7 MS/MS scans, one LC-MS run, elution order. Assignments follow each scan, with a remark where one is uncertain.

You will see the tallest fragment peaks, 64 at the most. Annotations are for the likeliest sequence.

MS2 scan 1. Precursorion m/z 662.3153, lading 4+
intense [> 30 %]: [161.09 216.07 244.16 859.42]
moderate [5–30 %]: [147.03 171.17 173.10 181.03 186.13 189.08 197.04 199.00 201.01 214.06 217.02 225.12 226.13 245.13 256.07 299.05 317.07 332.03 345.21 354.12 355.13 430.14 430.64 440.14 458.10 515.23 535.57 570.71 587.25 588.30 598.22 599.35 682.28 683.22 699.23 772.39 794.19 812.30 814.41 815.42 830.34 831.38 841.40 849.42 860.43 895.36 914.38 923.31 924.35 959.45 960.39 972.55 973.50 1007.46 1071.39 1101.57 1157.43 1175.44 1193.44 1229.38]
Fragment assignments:
147.03  y1 +K
244.16  y2 +P
345.21  y3 +T
173.10  y3 2+
587.25  y5 +EL
772.39  y6 +K[+57.0215]
859.42  y7 +S
972.55  y8 +L
1101.57  y9 +E
189.08  b2 +TS
317.07  b3 +Q
216.07  b4 2+ +L
226.13  y2-H2O
161.09  a2
1229.38  b11 or y21 2+
Leading candidate: TSQLTDHSEETNSDELSK[+57.0215]ELTPK, 0.80; else TSQLTDHSEETNSDELSKE[+57.0215]LTPK, 0.10
Localization is not certain.

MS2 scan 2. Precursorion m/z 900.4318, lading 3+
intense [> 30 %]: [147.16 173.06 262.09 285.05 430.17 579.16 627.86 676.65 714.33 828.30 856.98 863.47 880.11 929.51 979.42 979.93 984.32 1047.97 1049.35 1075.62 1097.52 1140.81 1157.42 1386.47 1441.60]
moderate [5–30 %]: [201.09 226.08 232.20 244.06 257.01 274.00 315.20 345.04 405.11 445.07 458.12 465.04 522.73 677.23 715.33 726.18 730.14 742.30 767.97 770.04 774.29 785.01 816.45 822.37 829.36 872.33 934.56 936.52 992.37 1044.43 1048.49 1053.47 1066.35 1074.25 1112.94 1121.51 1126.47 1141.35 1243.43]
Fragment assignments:
147.16  y1 +K
262.09  y2 +D
929.51  y7
1044.43  y8 +D
522.73  y8 2+
1157.42  y9 +L
979.42  y16 2+
1047.97  y17 2+ +H
1121.51  y18 2+ +F
201.09  b2 +LS
458.12  b4 +QE
742.30  b6 +FH
714.33  b12 2+
828.30  b14 2+ +DL
1126.47  b19 2+
244.06  y2-H2O
774.29  y6-H2O
173.06  a2
Leading candidate: LSQEFHSLEDKLDLDHKSEE[+57.0215]DK, 0.50; else LSQEFHSLEDKLDLDH[+57.0215]KSEEDK, 0.15; else LSQEFHSLEDKLDLDHKSE[+57.0215]EDK, 0.05
Localization is not certain.

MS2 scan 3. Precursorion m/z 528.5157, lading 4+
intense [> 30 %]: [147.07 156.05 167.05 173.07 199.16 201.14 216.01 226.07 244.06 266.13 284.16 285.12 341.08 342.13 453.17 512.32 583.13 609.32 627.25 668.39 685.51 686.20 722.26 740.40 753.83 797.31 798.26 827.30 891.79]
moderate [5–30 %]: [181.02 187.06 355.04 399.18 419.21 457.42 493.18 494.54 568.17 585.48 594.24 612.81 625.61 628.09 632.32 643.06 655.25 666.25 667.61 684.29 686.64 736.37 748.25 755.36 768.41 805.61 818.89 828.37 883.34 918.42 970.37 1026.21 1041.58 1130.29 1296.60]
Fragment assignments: nothing assigned
Leading candidate: unassigned

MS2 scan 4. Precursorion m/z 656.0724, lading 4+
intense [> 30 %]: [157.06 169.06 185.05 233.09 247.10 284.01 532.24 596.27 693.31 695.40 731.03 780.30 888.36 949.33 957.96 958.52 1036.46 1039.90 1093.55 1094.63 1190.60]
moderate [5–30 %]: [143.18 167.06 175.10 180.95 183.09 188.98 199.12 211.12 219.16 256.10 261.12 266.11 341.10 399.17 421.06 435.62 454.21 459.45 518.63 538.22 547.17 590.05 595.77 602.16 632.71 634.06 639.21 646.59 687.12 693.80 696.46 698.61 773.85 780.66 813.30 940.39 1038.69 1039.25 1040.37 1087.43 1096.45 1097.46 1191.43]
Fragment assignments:
175.10  y1 +R
532.24  y4 +PLF
695.40  y5 +Y
1036.46  y8 +PED
1093.55  y9 +G
1190.60  y10 +P
459.45  y12 3+ +GK
957.96  y16 2+
639.21  y16 3+
1039.90  y17 2+ +Y
693.31  y17 3+
1096.45  y18 2+ +L
731.03  y18 3+
780.30  y19 3+ +F
813.30  y20 3+ +V
185.05  b2 +SP
284.01  b3 +V
167.06  b2-H2O
266.11  b3-H2O
256.10  a3
157.06  a2 or y1-H2O
596.27  y15 3+ or y10 2+
696.46  y5 13C
1094.63  y9 13C
1191.43  y10 13C
Leading candidate: SPVFLYEDH[+57.0215]TGKPGPEDYPLFR, 0.40; else SPVFLYE[+57.0215]DHTGKPGPEDYPLFR, 0.10; else SPVFLYED[+57.0215]HTGKPGPEDYPLFR, 0.10; else SPVFLYEDHTGK[+57.0215]PGPEDYPLFR, 0.10
Localization is not certain.

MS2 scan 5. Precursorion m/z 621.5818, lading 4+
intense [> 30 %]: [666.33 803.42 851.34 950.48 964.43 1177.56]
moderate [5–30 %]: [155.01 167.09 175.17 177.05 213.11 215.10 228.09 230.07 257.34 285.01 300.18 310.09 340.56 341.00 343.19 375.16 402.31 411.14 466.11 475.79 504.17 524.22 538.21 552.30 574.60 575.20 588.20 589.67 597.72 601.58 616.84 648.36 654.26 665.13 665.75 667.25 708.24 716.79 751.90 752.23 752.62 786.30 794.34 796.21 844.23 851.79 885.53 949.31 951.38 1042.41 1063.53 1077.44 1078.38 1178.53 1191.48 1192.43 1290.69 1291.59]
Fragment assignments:
175.17  y1 +R
375.16  y3 +SI
538.21  y4 +Y
666.33  y5 +Q
803.42  y6 +H
402.31  y6 2+
950.48  y7 +F
475.79  y7 2+
1063.53  y8 +I
1177.56  y9 +N
1290.69  y10 +I
949.31  y15 2+
1191.48  y19 2+
230.07  b2 +TK
343.19  b3 +L
648.36  y5-H2O
213.11  b2-NH3
964.43  b16-H2O 2+
667.25  y5 13C
951.38  y7 13C
1178.53  y9 13C
1291.59  y10 13C
Leading candidate: TKLEDH[+57.0215]LEGIINIFHQYSIR, 0.50; else TKLE[+57.0215]DHLEGIINIFHQYSIR, 0.10; else TKLED[+57.0215]HLEGIINIFHQYSIR, 0.10
Localization is not certain.

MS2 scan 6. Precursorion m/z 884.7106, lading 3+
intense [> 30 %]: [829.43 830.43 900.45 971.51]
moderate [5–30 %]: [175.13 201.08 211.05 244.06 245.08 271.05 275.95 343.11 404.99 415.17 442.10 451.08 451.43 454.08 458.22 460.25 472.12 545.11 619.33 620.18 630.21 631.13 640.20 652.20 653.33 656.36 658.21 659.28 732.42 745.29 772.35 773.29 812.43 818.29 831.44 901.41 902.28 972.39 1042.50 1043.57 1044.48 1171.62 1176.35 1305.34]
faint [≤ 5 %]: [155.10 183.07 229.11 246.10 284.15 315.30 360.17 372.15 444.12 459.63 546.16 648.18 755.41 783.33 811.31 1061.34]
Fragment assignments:
175.13  y1 +R
360.17  y3 +NA
619.33  y5 +C[+57.0215]V
732.42  y6 +L
829.43  y7 +P
415.17  y7 2+
900.45  y8 +A
451.08  y8 2+
971.51  y9 +A
1042.50  y10 +A
1171.62  y11 +E
275.95  b2 +[+57.0215]-MS
229.11  y2-NH3
812.43  y7-NH3
745.29  b6-H2O
830.43  y7 13C
901.41  y8 13C
972.39  y9 13C
1043.57  y10 13C
Leading candidate: [+57.0215]-MSC[+57.0215]VDINEC[+57.0215]DEAEAAAPLC[+57.0215]VNAR, 0.20; else M[+57.0215]SC[+57.0215]VDINEC[+57.0215]DEAEAAAPLC[+57.0215]VNAR, 0.15; else MSC[+57.0215]VD[+57.0215]INEC[+57.0215]DEAEAAAPLC[+57.0215]VNAR, 0.10; else MSC[+57.0215]VDINEC[+57.0215]DE[+57.0215]AEAAAPLC[+57.0215]VNAR, 0.10
Localization is not certain.

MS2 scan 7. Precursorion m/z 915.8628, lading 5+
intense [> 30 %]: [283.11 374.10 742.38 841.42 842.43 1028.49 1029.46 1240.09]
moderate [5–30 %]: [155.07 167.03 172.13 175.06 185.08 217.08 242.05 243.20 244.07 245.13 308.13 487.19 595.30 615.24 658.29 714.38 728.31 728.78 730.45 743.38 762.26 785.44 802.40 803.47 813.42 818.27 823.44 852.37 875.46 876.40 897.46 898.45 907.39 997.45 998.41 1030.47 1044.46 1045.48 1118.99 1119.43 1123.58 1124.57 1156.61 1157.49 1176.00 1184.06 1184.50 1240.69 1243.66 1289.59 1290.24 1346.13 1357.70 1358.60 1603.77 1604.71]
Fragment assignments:
175.06  y1 +R
658.29  y5
818.27  y6 +C[+57.0215]
1028.49  y8 +PI
1156.61  y9 +K
1243.66  y10 +S
1357.70  y11 +N
728.78  y12 2+ +V
1603.77  y13 +F
802.40  y13 2+
997.45  y16 2+ +YQV
1118.99  y18 2+ +NE
1184.06  y19 2+ +E
1240.09  y20 2+ +L
1289.59  y21 2+ +V
1346.13  y22 2+ +L
308.13  b2 +LH[+57.0215]
155.07  b2 2+
595.30  b5 +TDA
742.38  b6 +F
841.42  b7 +V
1123.58  b10 +PGQ
823.44  b7-H2O
714.38  a6
813.42  a7
743.38  b6 13C
842.43  b7 13C
1029.46  y8 13C
1124.57  b10 13C
1157.49  y9 13C
1358.60  y11 13C
Leading candidate: LH[+57.0215]TDAFVPGQPFELQFLVLENEYQVFVNSKPIC[+57.0215]QFAHR, 0.40; else [+57.0215]-LHTDAFVPGQPFELQFLVLENEYQVFVNSKPIC[+57.0215]QFAHR, 0.30
Localization is not certain.

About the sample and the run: Digestion was done with trypsin. MS/MS fragmentation: HCD. Fragment tolerance: 0.5 m/z.